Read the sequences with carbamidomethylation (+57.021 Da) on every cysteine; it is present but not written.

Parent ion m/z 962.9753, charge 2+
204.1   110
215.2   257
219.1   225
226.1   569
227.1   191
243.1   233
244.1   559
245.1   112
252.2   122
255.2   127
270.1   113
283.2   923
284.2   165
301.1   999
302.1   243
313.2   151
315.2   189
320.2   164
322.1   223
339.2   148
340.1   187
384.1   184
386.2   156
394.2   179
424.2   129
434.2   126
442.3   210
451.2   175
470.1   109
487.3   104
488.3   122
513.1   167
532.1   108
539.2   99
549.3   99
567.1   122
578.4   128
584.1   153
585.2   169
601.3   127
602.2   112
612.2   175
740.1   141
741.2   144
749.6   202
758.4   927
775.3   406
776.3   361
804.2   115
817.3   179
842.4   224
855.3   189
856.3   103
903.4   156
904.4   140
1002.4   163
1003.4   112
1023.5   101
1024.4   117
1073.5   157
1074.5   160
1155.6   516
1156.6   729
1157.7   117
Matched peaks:
y2	204.1
y3	301.1
y5	487.3
y6	601.3
y8	817.3
y11	1155.6
y11 2+	578.4
b2	219.1
b3	320.2
b5	488.3
y3-H2O	283.2
b6-NH3	585.2
b5-H2O or y5-NH3	470.1
b6-H2O or y6-NH3	584.1
Proposed sequence: FATPANPAPQLSENGEPGK [99%]
Intensity explained: 28% | Source protein: GTPase Obg (obg, P20964) | Taxon: Bacillus subtilis | Order not fixed by the main ion series: F1-A2, P4-A5, N6-A8, P9-L11, S12-E13, G15-E16, G18-K19

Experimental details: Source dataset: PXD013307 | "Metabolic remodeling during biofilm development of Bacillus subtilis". Species: Bacillus subtilis subsp. subtilis NCIB 3610 = ATCC 6051 = DSM 10. Conditions of this sample: strain: NCIB 3610; material: pellicle biofilm cells; time: 28 h. The sample was digested using trypsin. Frag. method: HCD. Fragments were measured at unit resolution, so match them within 0.5 m/z.